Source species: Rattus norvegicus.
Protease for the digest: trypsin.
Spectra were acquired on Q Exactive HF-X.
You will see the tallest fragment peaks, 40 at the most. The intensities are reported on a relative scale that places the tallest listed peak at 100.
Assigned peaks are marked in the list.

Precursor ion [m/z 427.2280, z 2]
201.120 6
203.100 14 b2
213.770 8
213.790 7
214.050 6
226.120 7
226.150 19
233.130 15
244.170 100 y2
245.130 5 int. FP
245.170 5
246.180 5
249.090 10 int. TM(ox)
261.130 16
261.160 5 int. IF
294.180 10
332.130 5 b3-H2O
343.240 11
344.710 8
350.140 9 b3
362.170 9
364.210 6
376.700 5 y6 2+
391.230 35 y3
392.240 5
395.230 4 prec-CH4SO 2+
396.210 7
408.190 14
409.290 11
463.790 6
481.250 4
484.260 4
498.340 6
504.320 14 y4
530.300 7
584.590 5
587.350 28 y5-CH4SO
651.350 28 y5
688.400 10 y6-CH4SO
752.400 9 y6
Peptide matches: {"TTM(ox)IFPK": 0.98}
Modifications: oxidation on M3; Explained intensity: 58%; Bond coverage: 5 of 6; Protein's organism: Rattus norvegicus; Order taken from the database: P6-K7